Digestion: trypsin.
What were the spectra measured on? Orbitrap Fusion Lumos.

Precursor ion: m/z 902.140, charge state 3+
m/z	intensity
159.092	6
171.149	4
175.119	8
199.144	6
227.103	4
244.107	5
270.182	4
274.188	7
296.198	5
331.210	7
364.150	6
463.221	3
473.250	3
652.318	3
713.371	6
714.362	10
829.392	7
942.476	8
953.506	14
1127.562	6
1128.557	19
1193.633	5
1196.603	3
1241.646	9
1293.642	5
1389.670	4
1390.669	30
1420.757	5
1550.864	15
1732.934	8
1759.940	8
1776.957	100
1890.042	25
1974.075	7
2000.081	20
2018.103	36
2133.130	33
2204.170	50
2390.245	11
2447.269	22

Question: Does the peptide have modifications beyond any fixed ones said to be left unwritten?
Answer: No, none.

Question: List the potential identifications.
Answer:
1. TGVGWADQLPEIQVTRPTPTPEGVR (99%)

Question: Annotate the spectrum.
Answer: y1 = 175.12 | y2 = 274.19 | y3 = 331.21 | y9 = 953.51 | y14 = 1550.86 | y16 = 1776.96 | y17 = 1890.04 | y18 = 2018.10 | y19 = 2133.13 | y20 = 2204.17 | y21 = 2390.25 | y22 = 2447.27 | y11-NH3 = 1193.63 | y13-NH3 = 1420.76 | y16-NH3 = 1759.94 | y18-H2O = 2000.08 | int PE = 227.10 | int GW = 244.11 | imm W = 159.09